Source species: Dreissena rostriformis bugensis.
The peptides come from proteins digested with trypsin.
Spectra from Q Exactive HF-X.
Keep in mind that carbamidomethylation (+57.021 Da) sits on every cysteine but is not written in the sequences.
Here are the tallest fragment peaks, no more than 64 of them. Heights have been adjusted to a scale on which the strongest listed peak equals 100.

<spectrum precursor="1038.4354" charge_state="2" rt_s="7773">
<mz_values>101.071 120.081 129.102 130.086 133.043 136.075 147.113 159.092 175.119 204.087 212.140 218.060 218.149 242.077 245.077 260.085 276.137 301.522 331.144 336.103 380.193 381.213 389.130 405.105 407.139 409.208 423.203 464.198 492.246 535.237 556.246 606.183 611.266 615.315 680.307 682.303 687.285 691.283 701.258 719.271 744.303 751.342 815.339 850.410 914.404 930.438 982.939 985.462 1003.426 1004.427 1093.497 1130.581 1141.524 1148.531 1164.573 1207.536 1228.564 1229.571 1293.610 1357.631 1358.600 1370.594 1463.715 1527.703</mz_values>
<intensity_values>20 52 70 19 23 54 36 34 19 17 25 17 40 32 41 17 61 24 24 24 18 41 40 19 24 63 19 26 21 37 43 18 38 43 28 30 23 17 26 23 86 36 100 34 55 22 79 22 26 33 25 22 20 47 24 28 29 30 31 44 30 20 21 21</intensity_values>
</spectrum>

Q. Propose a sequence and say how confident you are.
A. GSDECGIESNIVAGMM(ox)KFD
Certainty: 90%
Close rivals: GSDECGIESNIVAGM(ox)MKFD [5%]

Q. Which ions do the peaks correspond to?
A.
imm. F	120.081
imm. C(cam)	133.043
b3-H2O	242.077
b3	260.085
int CGI	331.144
int GMM(ox)	336.103
b4	389.130
int DEC	405.105
int AGMM(ox)	407.139
y3	409.208
int M(ox)KF	423.203
int GMM(ox)K	464.198
y4-CH4SO	492.246
y4	556.246
b6	606.183
y6-CH4SO	680.307
y5	687.285
b7-H2O	701.258
b7	719.271
y6	744.303
y7-CH4SO	751.342
y7	815.339
y8-CH4SO	850.410
y8	914.404
y10	1141.524
y11-CH4SO	1164.573
y11	1228.564
y11 isotope	1229.571
y12-CH4SO	1293.610
y12	1357.631
y14-CH4SO	1463.715
y14	1527.703